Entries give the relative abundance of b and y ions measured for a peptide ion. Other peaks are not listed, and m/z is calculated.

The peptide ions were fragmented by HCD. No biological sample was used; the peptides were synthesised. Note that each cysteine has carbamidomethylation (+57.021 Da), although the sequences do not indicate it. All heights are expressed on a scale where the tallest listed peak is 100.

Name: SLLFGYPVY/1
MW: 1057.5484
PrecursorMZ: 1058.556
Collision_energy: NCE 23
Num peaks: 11
314.21 5 b3
378.20 100 y3
461.28 4 b4
518.30 12 b5
541.27 15 y4
598.29 9 y5
681.36 74 b6
745.36 9 y6
778.41 5 b7
858.44 4 y7
877.48 10 b8

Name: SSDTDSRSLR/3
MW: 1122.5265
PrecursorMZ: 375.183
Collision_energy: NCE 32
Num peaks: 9
175.07 10 b2
175.12 48 y1
288.20 35 y2
309.69 100 y5²⁺
367.20 5 y6²⁺
375.24 22 y3
417.73 44 y7²⁺
475.24 42 y8²⁺
518.75 28 y9²⁺

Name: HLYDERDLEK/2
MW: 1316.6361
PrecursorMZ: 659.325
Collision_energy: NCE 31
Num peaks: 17
147.11 10 y1
251.15 82 b2
276.16 2 y2
389.24 6 y3
414.21 5 b3
465.21 4 b7²⁺
521.75 3 b8²⁺
529.24 13 b4
586.27 21 b9²⁺
590.80 11 y9²⁺
789.41 37 y6
904.44 14 y7
929.41 8 b7
1042.50 2 b8
1067.50 100 y8
1171.54 8 b9
1180.58 35 y9

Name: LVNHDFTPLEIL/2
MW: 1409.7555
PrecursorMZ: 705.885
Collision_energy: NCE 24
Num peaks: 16
132.10 5 y1
213.16 1 b2
245.19 34 y2
374.23 4 y3
462.73 7 b8²⁺
519.27 14 b9²⁺
579.29 2 b5
583.80 100 b10²⁺
584.37 8 y5
640.34 25 b11²⁺
685.41 2 y6
726.36 6 b6
827.40 34 b7
1037.54 15 b9
1166.58 83 b10
1279.67 3 b11

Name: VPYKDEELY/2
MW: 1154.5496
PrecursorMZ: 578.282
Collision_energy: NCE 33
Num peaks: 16
182.08 100 y1
197.13 18 b2
295.17 21 y2
360.19 4 b3
424.21 53 y3
431.20 5 b7²⁺
487.75 3 b8²⁺
488.29 4 b4
528.75 41 y8²⁺
603.31 8 b5
732.36 11 b6
796.37 13 y6
861.40 58 b7
959.44 22 y7
974.48 24 b8
1056.49 21 y8

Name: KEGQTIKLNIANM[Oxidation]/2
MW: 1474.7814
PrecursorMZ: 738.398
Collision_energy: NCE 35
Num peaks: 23
166.05 100 y1
258.14 15 b2
280.10 89 y2
315.17 5 b3
351.13 24 y3
443.22 8 b4
449.77 4 b8²⁺
464.22 4 y4
466.77 3 y8²⁺
506.79 14 b9²⁺
544.27 9 b5
563.33 8 b10²⁺
598.85 9 b11²⁺
655.88 7 b12²⁺
657.36 46 b6
785.45 18 b7
819.44 8 y7
898.54 12 b8
932.52 3 y8
1012.58 20 b9
1033.57 4 y9
1125.66 11 b10
1196.70 11 b11

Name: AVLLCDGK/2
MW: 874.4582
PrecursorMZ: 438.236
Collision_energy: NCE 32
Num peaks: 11
147.11 9 y1
171.11 56 b2
204.13 32 y2
240.10 1 y4²⁺
284.20 9 b3
319.16 27 y3
353.18 4 y6²⁺
479.19 87 y4
592.28 71 y5
705.36 100 y6
804.43 3 y7